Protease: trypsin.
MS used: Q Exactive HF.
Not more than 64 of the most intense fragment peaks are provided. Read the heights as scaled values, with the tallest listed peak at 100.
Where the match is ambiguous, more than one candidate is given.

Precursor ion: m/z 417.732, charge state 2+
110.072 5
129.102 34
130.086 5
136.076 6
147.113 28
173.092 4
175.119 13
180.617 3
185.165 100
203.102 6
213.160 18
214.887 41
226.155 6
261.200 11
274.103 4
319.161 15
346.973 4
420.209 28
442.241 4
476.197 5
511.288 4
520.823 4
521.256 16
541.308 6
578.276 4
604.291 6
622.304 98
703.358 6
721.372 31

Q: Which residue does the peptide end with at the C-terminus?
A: Lysine, K.

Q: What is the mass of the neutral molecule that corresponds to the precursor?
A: M = (m/z − 1.00728) × 2 = 833.449 Da.

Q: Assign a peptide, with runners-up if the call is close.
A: IVTTTGDK (confidence 0.99)

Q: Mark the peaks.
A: y1-H2O 129.102 | y1-NH3 130.086 | y1 147.113 | a2 185.165 | int(TT) 203.102 | b2 213.160 | int(TGD) 274.103 | y3 319.161 | y4 420.209 | y5 521.256 | y6-H2O 604.291 | y6 622.304 | y7-H2O 703.358 | y7 721.372

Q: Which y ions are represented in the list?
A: y1, y3, y4, y5, y6 and y7.